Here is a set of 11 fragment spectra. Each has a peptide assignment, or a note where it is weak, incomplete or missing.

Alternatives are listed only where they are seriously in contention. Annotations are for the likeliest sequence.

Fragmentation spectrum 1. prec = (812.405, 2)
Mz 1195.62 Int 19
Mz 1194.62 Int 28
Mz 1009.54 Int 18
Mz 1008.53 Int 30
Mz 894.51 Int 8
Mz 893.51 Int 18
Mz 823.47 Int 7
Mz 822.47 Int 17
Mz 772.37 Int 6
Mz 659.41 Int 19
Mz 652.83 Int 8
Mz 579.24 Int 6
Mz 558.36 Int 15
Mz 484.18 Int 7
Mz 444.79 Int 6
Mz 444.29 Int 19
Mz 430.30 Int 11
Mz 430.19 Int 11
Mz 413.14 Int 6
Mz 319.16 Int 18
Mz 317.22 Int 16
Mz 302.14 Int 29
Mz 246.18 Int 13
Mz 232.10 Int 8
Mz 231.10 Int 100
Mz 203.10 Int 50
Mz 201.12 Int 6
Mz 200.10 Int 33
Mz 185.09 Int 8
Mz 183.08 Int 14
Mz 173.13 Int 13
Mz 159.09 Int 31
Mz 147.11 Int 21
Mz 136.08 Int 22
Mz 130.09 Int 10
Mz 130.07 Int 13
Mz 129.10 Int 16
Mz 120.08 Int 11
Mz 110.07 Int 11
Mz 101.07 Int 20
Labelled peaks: nothing assigned
Match: unassigned

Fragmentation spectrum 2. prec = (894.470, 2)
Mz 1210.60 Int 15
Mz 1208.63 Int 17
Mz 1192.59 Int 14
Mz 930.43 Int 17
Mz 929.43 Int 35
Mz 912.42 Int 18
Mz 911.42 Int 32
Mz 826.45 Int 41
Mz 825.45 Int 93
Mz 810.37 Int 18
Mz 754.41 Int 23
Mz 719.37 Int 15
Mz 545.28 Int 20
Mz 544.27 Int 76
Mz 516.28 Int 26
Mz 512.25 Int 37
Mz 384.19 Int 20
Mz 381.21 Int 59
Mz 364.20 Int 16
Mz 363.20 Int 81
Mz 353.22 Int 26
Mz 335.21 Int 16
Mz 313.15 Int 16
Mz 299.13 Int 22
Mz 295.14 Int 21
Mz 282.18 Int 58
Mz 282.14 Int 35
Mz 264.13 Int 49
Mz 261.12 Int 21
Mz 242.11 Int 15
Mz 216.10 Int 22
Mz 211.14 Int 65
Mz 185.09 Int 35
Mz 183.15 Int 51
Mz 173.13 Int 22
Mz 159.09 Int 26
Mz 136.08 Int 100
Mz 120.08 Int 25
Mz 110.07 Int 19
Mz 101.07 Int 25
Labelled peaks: nothing assigned
Match: unassigned

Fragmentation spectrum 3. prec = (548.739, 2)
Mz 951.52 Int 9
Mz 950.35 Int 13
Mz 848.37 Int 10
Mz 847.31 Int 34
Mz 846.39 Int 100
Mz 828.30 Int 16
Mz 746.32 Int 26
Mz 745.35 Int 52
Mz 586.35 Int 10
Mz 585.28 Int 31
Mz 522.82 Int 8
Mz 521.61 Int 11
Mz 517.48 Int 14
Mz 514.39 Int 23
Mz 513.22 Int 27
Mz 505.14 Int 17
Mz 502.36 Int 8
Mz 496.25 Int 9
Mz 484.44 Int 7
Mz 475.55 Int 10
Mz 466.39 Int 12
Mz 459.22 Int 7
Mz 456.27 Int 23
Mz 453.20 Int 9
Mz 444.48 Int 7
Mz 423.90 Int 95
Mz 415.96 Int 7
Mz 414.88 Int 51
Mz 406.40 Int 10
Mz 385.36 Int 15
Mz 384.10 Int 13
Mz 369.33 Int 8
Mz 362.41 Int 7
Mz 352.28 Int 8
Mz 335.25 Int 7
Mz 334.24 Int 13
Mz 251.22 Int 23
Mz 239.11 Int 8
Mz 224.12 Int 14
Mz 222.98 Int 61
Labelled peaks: y5 at 745.35 | y6 +T at 846.39 | y6++ at 423.90 | b2 +HL at 251.22 | b3 +T at 352.28 | b7 at 950.35 | y4-H3PO4 at 466.39 | y6-H2O at 828.30 | y6-H2O++ at 414.88 | b3-H2O at 334.24 | a2 at 222.98 | y5 13C at 746.32 | y6 13C at 847.31 | b7 13C at 951.52
Match: HLTT(ph)S(ph)LHK
Conf.: moderate
Could also be: HLT(ph)T(ph)SLHK (very weak); HLT(ph)TS(ph)LHK (very weak)
The site of the modification is ambiguous.

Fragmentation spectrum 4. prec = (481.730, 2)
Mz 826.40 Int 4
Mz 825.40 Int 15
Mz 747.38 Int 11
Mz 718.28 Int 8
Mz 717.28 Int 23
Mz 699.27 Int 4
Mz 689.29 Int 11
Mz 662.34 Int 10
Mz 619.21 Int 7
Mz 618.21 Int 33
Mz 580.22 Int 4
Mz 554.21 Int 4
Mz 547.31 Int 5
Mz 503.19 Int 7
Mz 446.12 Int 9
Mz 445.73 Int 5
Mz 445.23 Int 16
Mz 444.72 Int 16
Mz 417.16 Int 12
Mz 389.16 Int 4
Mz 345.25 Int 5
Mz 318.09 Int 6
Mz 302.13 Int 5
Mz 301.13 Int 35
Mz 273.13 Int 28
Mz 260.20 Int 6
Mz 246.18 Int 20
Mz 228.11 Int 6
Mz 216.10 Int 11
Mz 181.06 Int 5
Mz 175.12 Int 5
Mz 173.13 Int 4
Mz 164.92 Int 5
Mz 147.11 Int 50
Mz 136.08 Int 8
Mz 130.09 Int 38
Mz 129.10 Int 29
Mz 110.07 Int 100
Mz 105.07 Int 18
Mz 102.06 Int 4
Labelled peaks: y1 +K at 147.11 | y2 +L at 260.20 | y4 +DK at 503.19 | y5 +D at 618.21 | y6 +V at 717.28 | y6-H2O at 699.27 | y5 13C at 619.21 | y6 13C at 718.28
Match: Y(ph)VDDKLK isolated at M+2
Conf.: very strong
Could also be: none in contention

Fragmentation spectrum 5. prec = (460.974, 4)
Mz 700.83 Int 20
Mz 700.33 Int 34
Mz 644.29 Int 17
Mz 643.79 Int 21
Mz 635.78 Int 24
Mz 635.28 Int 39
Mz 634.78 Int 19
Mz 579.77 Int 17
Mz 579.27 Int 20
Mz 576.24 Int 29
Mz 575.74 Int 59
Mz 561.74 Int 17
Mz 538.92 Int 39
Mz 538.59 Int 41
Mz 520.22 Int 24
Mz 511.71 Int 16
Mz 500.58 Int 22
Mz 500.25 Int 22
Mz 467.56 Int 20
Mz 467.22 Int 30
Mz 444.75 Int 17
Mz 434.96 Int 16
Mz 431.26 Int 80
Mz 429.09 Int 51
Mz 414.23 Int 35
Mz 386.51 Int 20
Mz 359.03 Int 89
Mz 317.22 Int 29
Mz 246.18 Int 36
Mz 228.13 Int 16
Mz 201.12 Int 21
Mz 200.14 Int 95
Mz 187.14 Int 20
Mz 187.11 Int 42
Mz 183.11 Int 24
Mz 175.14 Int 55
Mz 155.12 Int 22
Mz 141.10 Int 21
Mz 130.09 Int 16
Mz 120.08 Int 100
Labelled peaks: y1 +R at 175.14 | y2 +A at 246.18 | y3 +A at 317.22 | y4 +P at 414.23 | y10++ at 579.27 | y11++ +Y(ph) at 700.33 | b2 +LN at 228.13 | b9-H2O++ at 575.74 | a2 at 200.14
Match: LNLVY(ph)LC(cam)DPEQPAAR isolated at M+2
Conf.: strong
Could also be: LNLVY(ph)LC(cam)DPEQ(deam)PAAR isolated at M+1 (very weak)
The extra dalton could be deamidation or an isotope peak.

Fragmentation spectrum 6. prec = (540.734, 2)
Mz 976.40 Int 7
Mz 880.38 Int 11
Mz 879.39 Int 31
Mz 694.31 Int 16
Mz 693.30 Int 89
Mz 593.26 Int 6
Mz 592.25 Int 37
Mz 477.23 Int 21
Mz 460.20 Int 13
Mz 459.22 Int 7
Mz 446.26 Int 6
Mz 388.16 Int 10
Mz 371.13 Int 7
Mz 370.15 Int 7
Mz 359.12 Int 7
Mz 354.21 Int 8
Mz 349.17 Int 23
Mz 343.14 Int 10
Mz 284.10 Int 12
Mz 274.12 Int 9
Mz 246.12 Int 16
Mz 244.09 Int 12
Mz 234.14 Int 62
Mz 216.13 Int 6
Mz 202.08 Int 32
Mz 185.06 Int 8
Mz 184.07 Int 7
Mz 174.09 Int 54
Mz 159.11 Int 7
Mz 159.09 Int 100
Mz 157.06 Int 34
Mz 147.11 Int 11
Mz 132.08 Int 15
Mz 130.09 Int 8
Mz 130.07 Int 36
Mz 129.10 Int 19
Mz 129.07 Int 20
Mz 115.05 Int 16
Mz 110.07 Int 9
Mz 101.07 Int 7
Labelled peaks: nothing assigned
Match: unidentified

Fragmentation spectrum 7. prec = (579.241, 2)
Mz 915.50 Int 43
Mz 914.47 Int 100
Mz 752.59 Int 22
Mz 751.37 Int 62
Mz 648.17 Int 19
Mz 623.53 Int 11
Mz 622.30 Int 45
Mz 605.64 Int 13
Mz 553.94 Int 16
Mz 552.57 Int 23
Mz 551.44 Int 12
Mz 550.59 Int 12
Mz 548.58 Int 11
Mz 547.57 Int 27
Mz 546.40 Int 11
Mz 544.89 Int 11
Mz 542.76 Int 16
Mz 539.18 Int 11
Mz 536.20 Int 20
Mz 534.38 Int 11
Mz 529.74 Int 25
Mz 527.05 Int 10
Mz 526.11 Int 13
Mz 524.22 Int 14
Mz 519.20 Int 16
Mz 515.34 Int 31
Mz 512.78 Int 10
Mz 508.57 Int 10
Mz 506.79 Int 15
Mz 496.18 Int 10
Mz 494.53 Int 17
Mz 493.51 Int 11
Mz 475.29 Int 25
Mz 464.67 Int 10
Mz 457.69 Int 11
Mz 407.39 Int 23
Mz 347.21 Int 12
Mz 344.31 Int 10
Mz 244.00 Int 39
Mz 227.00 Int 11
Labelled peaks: y5 at 622.30 | y6 +E at 751.37 | y7 +Y at 914.47 | b3 +Y(ph)YE at 536.20 | y7 13C at 915.50
Match: Y(ph)YEEM(ox)KAK
Conf.: strong
Could also be: none in contention

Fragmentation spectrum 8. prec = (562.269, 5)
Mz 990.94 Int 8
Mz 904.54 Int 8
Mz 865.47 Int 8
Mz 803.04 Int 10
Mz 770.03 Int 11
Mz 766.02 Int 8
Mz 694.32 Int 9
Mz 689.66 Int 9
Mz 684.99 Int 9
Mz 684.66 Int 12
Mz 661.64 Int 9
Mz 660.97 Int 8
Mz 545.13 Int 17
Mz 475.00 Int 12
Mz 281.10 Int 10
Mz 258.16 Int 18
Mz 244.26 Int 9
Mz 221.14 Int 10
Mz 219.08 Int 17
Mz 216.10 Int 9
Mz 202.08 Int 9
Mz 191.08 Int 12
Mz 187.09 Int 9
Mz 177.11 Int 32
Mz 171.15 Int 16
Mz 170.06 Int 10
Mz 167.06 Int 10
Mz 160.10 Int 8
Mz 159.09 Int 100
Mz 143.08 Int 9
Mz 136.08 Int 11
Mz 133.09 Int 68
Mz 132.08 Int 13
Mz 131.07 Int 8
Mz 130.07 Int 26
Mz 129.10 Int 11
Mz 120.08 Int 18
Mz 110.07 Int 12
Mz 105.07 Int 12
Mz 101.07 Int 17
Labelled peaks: nothing assigned
Match: unknown

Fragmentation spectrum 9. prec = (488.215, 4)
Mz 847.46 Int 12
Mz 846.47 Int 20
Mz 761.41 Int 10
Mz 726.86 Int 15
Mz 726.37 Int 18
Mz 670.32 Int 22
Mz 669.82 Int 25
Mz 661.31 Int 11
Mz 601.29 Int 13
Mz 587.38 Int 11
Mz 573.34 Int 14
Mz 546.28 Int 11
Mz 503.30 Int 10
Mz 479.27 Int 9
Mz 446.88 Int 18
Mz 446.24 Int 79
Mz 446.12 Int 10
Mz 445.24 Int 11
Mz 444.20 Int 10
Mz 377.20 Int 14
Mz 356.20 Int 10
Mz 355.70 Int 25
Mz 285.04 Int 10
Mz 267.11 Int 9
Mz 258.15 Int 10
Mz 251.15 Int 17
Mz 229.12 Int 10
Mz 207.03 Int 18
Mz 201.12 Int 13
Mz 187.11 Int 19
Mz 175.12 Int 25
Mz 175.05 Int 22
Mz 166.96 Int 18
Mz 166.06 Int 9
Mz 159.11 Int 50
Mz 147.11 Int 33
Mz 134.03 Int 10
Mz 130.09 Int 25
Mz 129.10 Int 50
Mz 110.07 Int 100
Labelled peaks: y1 +K at 147.11 | y7++ at 446.24 | y10++ +HYF at 669.82 | y1-H2O at 129.10 | y2-NH3 at 201.12 | b13-H3PO4++ at 726.37 | H immonium at 110.07
Match: KPSPAEHYFS(ph)PMPT(ph)AK isolated at M+2
Conf.: moderate
Could also be: KPS(ph)PAEHYFS(ph)PMPTAK isolated at M+2 (very weak); KPS(ph)PAEHYFSPMPT(ph)AK isolated at M+2 (very weak); KPSPAEHY(ph)FSPMPT(ph)AK isolated at M+2 (very weak)
The site of the modification is ambiguous.

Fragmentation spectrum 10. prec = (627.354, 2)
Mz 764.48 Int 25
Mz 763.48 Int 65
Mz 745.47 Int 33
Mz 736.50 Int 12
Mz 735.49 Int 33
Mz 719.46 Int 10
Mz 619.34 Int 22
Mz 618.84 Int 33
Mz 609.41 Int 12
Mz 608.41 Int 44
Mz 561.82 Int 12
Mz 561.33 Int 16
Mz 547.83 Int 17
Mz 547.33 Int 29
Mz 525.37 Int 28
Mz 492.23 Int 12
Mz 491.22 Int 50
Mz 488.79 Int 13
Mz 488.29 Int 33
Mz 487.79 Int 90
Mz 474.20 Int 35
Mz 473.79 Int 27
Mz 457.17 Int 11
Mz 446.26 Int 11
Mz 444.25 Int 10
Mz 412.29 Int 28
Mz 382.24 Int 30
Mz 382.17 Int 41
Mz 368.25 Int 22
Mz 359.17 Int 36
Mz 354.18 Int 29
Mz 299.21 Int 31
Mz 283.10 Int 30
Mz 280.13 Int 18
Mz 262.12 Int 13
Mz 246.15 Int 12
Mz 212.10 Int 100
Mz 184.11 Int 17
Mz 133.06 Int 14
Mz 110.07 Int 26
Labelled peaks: y2 +LS(ph) at 299.21 | y3 +L at 412.29 | y4 +L at 525.37 | y6 +LP at 735.49 | y6 13C at 736.50
Match: KMKELPLLLS(ph) isolated at M+2
Conf.: strong
Could also be: none in contention

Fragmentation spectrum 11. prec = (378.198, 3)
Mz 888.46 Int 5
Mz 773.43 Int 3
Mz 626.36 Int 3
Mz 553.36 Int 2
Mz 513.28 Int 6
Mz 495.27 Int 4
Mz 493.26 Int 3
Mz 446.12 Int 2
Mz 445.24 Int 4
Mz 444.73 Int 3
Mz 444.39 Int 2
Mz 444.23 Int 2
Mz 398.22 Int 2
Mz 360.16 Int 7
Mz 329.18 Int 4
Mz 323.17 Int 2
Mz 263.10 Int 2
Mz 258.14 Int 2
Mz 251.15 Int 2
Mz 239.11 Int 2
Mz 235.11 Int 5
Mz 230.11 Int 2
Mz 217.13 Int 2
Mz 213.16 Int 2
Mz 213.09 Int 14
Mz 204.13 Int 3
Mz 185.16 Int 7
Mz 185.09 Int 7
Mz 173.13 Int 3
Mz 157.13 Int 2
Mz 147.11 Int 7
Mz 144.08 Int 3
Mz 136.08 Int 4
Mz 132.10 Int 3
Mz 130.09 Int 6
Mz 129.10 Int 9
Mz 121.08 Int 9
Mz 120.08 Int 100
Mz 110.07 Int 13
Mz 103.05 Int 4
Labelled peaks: nothing assigned
Match: no peptide assigned

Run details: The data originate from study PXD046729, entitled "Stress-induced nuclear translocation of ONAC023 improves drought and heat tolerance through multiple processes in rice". In terms of species, the sample is from Oryza sativa. The study asks how the rice NAC transcription factor ONAC023 is moved into the nucleus under drought and heat stress. Anti-FLAG immunoprecipitation followed by mass spectrometry was done on seedlings of a line overexpressing FLAG-tagged ONAC023 and on wild-type seedlings, after drought or heat stress, in two repeats, to find interacting proteins. Analysis was carried out on LTQ Orbitrap Velos. Fragment m/z values are accurate only to about 0.5.